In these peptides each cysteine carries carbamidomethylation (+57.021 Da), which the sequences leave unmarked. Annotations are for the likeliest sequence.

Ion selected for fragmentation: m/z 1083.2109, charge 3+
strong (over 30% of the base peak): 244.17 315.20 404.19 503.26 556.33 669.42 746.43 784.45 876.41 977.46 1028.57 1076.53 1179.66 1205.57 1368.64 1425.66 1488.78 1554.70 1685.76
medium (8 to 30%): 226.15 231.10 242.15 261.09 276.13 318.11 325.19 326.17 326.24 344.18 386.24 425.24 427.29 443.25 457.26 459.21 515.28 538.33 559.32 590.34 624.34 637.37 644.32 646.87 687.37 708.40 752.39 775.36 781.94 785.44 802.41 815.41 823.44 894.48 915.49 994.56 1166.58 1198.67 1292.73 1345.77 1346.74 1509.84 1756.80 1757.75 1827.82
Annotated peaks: 244.17 y2 | 1425.66 y13 | 977.46 y9 | 1076.53 y10 | 1205.57 y11 | 1179.66 b11 | 315.20 y3 | 556.33 b5 | 1554.70 y14 | 784.45 b7 | 876.41 y8 | 669.42 b6 | 1368.64 y12 | 1685.76 y15 | 644.32 y6 | 637.37 int PINALQ | 775.36 y7 | 538.33 b5-H2O | 515.28 y5 | 326.24 b3 | 1827.82 y17 | 1756.80 y16 | 1292.73 b12 | 459.21 int TEID | 457.26 int LITE | 386.24 y4 | 226.15 y2-H2O | 242.15 int LQ | 344.18 int ITE | 231.10 int TE | 427.29 b4 | 325.19 int PIN | 318.11 int MEG | 261.09 int ME | 326.17 int IDP
Potential peptides:
  VLITEIDPINALQAAMEGYEVTTMEEAAPK | firm, 99%
Modifications: none
Error: +2.1 ppm
Matched intensity: 63%
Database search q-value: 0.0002
Observed mass: 3246.611 Da
Residues whose order the peaks leave open: V1-I3, P8-A11, P29-K30
Likely co-fragmented peptide: FQQVPSQPGQTSPLLQYFGILLDQGQLNK, 3+, precursor 1082.24. Ions: 276.13 b2 | 404.19 b3 | 503.26 b4 | 559.32 y5 | 802.41 y7 | 815.41 b7 | 915.49 y8 | 1028.57 y9

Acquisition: Proteins were digested with trypsin. MS/MS on Q Exactive HF-X, fragmentation by HCD.